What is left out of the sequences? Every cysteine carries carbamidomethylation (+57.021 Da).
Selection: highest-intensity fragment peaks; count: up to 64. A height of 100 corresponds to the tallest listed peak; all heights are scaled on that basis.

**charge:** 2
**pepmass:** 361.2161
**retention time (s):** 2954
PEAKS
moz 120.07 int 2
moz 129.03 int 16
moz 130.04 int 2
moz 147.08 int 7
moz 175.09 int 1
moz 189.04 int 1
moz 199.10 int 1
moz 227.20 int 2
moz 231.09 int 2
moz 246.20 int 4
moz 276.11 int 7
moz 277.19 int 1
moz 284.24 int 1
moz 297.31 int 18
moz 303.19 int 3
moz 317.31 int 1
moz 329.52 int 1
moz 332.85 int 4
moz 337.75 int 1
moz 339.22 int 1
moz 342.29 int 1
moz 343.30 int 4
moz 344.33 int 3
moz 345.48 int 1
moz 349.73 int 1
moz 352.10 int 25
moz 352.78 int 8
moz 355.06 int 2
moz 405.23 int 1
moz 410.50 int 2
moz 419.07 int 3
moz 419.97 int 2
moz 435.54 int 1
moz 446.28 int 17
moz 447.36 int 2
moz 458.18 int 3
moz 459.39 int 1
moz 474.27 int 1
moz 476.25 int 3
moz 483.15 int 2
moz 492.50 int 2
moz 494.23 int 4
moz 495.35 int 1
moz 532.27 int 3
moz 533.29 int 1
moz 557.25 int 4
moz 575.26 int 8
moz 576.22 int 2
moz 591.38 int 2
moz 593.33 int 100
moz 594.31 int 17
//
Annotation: 147.08 = y1; 246.20 = y2; 446.28 = y4; 593.33 = y5; 297.31 = y5^2+; 332.85 = y6^2+; 129.03 = b2; 276.11 = b3; 476.25 = b5; 575.26 = b6; 458.18 = b5-H2O; 557.25 = b6-H2O; 352.10 = p-H2O^2+; 120.07 = imm(F); 447.36 = y4 iso1; 576.22 = b6 iso1; 594.31 = y5 iso1
Candidate peptides:
* GAFSIVK, very high, 98%
Modifications: none; Chemical formula: C34H56N8O9; Calculated mass: 720.4170 Da; Precursor error: +0.9 ppm; Explained intensity: 78%; Bond coverage: 5 of 6; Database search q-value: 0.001; Precursor neutral mass: 720.418 Da

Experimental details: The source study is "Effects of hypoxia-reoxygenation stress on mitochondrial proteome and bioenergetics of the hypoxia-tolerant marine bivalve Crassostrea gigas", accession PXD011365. The sample was prepared from Magallana gigas. Sample conditions: material: gill mitochondria; extract: phosphoprotein-enriched mitochondrial proteins. Peptides were generated by digestion with trypsin. How were the ions fragmented? By CID. Fragment m/z values are accurate only to about 0.5.